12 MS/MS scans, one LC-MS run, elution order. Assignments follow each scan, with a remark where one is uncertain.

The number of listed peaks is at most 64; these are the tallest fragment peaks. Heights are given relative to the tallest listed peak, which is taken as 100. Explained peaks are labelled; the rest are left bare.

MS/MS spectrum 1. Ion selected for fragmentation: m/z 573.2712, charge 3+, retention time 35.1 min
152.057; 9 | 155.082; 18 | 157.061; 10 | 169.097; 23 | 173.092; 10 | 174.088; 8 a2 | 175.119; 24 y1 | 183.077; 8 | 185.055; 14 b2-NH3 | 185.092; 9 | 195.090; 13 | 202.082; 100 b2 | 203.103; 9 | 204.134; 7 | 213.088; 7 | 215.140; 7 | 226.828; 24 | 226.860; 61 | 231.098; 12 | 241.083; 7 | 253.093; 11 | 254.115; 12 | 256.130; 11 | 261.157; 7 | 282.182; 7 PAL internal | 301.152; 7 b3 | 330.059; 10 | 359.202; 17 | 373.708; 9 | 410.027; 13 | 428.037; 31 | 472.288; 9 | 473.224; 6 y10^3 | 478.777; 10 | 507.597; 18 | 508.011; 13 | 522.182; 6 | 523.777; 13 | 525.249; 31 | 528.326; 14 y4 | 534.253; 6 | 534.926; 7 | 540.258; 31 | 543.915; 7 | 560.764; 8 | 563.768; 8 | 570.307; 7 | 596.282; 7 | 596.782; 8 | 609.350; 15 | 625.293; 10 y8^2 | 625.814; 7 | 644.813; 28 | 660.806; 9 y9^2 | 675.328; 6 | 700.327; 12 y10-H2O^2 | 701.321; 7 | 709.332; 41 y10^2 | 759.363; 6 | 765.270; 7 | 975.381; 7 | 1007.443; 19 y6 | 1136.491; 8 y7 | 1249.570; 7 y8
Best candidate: SNVPALEAC(+305.07)PQKR (90%)
Mods: glutathionylation on C9 | Monoisotopic mass: 1716.7923 Da | Cleavages seen: 8 of 12 | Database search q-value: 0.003 | Protein match: Small ribosomal subunit protein uS12 (rpsL, P0A7S5) | Residues: 19-31 | Species: Escherichia coli

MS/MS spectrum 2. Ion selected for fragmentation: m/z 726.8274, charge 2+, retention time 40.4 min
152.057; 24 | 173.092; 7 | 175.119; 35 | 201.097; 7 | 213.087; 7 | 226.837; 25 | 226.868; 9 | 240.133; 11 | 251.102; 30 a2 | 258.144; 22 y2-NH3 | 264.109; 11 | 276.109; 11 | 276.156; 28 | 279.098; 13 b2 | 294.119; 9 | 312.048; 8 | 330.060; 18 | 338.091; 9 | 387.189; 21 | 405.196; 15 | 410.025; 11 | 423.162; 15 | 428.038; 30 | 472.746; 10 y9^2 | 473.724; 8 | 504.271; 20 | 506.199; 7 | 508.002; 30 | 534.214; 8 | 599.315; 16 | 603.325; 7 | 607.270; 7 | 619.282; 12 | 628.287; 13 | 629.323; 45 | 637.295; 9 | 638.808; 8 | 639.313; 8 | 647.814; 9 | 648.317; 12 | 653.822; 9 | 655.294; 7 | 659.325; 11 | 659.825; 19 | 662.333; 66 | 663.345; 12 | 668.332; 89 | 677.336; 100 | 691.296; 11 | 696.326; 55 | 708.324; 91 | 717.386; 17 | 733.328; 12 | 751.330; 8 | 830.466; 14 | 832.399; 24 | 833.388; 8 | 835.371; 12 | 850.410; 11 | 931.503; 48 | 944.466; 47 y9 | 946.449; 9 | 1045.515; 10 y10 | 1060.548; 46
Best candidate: N(+0.98)YETPDAVEASQK (25%)

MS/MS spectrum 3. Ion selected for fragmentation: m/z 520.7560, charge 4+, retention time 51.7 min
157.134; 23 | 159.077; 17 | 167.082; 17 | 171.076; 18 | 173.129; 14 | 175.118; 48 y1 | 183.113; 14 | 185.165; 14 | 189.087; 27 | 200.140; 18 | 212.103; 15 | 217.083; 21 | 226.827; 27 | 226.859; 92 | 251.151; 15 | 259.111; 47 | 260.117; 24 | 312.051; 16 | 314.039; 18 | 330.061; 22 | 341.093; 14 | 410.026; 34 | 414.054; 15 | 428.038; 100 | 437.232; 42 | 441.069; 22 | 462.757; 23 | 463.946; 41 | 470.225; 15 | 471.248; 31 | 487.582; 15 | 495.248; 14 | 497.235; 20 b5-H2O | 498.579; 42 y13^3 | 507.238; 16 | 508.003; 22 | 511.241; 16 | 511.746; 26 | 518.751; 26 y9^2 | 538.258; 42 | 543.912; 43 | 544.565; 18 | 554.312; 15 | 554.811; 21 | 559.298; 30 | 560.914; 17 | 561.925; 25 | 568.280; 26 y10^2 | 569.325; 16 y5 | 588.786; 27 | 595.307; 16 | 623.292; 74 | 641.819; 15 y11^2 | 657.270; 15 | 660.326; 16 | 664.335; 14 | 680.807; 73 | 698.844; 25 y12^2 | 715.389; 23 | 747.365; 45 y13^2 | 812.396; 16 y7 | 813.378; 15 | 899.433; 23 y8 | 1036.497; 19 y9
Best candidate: QESGIAPNFVHSQDGSHLR with an M+1 precursor (98%)
Mods: none | Monoisotopic mass: 2077.9930 Da | Cleavages seen: 9 of 18 | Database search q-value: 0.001

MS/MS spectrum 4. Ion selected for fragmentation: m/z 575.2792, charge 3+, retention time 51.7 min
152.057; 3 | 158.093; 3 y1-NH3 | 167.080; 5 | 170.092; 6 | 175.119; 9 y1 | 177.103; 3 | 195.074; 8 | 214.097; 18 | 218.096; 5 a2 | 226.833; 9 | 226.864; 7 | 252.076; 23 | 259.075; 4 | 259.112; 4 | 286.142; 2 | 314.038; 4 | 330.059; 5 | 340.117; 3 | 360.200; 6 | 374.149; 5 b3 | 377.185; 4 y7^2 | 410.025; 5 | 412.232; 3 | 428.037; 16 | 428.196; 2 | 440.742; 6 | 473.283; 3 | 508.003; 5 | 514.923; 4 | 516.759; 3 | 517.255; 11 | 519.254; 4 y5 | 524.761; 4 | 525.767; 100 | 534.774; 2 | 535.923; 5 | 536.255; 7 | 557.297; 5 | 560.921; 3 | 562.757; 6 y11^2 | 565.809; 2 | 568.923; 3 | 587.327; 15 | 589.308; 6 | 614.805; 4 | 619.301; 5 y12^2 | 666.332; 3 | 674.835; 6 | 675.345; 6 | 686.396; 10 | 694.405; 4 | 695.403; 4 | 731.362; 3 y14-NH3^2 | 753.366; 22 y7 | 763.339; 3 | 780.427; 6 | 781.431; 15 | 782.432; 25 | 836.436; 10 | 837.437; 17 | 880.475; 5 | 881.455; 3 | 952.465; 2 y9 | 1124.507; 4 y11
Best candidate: NMQLLGDAQPHTGGER (90%)
Mods: none | Monoisotopic mass: 1722.8108 Da | Cleavages seen: 7 of 15 | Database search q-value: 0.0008 | Protein match: ATP-dependent RNA helicase DeaD (deaD, Q8XA87) | Residues: 556-571 | Species: Escherichia coli

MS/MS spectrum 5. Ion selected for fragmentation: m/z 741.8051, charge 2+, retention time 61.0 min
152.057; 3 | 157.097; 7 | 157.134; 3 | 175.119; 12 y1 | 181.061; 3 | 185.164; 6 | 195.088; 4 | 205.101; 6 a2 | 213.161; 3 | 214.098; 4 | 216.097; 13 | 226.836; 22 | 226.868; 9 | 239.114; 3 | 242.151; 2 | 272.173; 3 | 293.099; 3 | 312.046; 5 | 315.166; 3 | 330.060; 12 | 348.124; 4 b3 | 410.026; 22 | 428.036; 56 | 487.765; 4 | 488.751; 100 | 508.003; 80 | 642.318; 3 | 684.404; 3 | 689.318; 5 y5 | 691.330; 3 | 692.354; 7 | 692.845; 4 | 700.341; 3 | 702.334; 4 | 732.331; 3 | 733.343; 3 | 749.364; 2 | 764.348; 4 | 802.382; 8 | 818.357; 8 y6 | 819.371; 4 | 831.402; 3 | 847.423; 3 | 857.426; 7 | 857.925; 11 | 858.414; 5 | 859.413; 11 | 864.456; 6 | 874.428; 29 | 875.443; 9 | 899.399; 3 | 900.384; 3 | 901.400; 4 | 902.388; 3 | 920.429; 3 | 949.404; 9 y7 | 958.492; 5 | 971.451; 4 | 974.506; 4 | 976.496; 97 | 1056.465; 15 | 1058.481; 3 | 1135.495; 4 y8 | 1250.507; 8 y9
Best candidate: TMDWMEQEQER (85%)
Mods: none | Monoisotopic mass: 1481.5915 Da | Cleavages seen: 6 of 10 | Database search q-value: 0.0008 | Protein match: Elongation factor G (fusA, P0A6N0) | Residues: 49-59 | Species: Escherichia coli

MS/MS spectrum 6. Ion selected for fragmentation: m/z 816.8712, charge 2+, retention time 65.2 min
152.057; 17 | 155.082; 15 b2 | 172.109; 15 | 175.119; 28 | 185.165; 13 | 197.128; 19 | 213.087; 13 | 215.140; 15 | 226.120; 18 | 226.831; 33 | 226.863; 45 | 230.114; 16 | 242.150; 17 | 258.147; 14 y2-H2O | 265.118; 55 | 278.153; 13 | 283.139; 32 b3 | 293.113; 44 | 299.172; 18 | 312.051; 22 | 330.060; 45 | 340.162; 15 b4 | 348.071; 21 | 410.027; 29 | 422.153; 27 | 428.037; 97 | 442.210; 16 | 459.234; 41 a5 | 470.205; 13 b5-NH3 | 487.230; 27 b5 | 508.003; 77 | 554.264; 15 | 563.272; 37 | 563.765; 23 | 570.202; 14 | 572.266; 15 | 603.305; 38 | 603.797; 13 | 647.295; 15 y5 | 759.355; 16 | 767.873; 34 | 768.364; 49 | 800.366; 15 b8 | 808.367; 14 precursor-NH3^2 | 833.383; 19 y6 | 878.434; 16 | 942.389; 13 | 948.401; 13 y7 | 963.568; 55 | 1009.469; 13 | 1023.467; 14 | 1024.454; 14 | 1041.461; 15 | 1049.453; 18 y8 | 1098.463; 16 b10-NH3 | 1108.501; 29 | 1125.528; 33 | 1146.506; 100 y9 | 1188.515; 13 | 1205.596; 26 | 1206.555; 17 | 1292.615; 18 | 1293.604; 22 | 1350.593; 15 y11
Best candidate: PGQGFPTDWENQEK (99%)
Mods: none | Monoisotopic mass: 1631.7216 Da | Cleavages seen: 8 of 13 | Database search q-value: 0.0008 | Protein match: Respiratory nitrate reductase 1 beta chain (narH, P11349) | Residues: 48-61 | Species: Escherichia coli

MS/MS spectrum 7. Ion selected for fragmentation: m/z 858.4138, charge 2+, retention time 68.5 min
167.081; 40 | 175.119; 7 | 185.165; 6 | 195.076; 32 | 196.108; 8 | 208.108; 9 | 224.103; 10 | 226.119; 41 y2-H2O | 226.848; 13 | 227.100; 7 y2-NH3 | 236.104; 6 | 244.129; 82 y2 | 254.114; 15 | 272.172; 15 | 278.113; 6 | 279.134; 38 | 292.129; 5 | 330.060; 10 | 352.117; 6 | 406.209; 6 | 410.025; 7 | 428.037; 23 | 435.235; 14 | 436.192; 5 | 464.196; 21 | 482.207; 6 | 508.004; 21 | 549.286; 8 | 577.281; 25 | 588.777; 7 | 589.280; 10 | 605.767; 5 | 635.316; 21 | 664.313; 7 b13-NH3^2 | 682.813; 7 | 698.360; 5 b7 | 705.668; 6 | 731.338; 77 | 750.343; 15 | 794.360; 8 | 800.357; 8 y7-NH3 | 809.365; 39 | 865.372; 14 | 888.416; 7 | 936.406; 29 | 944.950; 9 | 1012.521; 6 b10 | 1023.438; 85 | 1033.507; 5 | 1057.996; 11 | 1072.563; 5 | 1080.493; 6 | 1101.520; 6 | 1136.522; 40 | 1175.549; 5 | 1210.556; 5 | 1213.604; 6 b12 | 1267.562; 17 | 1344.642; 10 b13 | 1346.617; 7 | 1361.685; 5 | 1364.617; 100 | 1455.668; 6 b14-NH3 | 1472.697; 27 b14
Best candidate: AGLGYVHNSLSNMQPQ (75%)

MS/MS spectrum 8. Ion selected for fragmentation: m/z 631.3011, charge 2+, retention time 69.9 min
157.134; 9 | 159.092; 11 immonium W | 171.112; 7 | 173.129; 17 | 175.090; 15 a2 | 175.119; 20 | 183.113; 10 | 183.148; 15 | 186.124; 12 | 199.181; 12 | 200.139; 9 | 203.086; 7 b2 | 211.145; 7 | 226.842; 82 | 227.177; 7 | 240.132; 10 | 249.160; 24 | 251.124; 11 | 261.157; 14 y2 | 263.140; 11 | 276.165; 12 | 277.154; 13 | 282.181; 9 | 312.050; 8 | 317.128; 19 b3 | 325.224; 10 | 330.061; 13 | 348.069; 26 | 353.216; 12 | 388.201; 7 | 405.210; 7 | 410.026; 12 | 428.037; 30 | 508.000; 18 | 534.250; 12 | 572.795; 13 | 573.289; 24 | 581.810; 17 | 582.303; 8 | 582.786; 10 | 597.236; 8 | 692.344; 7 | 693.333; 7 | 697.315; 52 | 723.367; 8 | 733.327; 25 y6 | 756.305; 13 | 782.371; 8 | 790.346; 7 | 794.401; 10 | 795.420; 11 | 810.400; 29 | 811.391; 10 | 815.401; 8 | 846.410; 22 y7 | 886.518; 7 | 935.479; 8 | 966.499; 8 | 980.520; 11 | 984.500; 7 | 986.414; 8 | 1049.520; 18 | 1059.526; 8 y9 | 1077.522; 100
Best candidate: AMNVLGNDWNK (70%)

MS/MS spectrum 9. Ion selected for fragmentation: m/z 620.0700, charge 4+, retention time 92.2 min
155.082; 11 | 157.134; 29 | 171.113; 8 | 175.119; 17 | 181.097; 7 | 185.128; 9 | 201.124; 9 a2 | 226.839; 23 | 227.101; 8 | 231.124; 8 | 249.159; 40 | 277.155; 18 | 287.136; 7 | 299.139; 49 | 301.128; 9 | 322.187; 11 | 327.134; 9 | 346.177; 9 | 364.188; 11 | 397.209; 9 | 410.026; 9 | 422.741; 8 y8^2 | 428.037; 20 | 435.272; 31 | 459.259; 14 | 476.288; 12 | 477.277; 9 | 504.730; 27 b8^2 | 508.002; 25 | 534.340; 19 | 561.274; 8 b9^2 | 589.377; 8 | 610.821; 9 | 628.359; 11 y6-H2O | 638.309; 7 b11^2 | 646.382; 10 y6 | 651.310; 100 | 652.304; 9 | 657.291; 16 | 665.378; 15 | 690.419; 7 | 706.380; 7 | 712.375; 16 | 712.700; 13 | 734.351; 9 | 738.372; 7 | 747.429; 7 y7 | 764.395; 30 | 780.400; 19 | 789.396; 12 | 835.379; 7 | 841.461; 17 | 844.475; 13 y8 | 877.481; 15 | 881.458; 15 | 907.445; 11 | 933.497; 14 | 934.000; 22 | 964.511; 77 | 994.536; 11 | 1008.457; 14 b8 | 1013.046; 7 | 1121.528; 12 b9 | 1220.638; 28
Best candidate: LDHHYLNDIPGLENPTSEVLAK with an M+2 precursor (85%)
Mods: none | Monoisotopic mass: 2474.2442 Da | Cleavages seen: 6 of 21 | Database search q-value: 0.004

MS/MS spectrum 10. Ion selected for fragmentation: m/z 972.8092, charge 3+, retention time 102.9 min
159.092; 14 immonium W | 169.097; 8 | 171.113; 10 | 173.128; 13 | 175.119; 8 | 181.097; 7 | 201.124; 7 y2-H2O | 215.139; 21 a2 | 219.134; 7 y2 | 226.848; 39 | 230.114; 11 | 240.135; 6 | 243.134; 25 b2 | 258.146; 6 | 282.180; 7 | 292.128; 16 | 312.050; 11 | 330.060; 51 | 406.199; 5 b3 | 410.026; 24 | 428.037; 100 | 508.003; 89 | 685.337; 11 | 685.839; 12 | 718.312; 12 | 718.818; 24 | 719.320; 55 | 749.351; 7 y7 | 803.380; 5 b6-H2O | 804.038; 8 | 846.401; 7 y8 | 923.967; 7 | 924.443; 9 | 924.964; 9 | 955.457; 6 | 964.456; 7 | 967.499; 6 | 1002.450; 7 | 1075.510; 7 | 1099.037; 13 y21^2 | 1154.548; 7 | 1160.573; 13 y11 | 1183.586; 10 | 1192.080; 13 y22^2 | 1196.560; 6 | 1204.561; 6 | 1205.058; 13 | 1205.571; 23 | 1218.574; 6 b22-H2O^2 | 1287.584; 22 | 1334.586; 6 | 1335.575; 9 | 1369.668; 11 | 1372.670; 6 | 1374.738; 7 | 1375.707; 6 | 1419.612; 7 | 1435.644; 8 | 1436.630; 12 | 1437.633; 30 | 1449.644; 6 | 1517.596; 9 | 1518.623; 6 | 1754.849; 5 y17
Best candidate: LEYQWTNNIGDAHTIGTRPDNGMLSL (90%)
Mods: none | Monoisotopic mass: 2915.3872 Da | Cleavages seen: 9 of 25 | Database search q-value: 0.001 | Protein match: Outer membrane protein A (ompA, P0A911) | Residues: 160-185 | Species: Escherichia coli

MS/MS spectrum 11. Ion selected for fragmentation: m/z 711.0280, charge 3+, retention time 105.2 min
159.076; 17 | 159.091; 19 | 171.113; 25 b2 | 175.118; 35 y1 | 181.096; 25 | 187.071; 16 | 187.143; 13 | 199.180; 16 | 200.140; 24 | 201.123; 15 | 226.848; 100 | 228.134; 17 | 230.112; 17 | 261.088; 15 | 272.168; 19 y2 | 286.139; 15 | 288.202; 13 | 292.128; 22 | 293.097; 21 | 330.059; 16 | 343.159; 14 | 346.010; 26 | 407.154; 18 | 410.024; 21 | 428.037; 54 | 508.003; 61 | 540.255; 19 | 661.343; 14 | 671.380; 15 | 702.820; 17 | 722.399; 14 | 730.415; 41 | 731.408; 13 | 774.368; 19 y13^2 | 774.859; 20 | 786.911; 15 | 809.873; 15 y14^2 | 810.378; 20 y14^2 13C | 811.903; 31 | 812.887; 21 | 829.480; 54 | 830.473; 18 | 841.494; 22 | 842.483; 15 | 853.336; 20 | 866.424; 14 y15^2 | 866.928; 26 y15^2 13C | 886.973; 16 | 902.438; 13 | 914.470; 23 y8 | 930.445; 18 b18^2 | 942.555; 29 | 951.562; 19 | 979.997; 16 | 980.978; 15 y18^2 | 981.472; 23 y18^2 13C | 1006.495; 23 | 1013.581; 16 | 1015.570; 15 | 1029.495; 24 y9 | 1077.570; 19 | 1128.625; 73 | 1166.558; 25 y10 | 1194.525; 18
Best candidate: GITGALAAFYHDSLDVNNPR (85%)
Mods: none | Monoisotopic mass: 2130.0494 Da | Cleavages seen: 9 of 19 | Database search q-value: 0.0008 | Protein match: Citrate synthase (gltA, P0ABH7) | Residues: 137-156 | Species: Escherichia coli

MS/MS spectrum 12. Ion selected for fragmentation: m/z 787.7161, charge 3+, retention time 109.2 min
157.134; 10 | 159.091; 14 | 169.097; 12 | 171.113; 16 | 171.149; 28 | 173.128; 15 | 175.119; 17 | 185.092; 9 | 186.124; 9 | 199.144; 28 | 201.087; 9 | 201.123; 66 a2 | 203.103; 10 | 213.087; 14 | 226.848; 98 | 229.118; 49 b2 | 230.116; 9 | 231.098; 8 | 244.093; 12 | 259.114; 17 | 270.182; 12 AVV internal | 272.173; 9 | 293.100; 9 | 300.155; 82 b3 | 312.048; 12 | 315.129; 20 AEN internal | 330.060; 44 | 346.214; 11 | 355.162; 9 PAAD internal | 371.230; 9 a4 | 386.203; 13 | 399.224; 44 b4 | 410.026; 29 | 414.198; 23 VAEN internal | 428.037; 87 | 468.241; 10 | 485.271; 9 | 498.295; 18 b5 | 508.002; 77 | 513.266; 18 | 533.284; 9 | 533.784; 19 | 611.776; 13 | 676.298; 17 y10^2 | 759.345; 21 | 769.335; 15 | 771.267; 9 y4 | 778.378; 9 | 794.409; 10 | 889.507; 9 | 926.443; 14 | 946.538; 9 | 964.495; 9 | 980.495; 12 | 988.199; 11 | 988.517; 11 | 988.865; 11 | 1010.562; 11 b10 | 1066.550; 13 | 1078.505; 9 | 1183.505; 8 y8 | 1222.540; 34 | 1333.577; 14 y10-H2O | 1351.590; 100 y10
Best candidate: DIAVVVAENVPAADILSEC(+305.07)K (35%)

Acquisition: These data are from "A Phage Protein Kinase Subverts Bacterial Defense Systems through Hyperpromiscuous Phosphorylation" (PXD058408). Sample: Escherichia coli. The study asks how the T7 phage kinase (T7K, gene 0.7) counteracts bacterial defences, using phosphoproteomics of E. coli infected with wild-type T7 and kinase mutants, other phages, or carrying defence systems. The design includes uninfected controls, kinase knockout and catalytic-dead T7 mutants, time courses, and three biological replicates per infection state. Conditions of this sample: material: cells. Enzymatic digestion was performed using trypsin. Peptide fragmentation: HCD.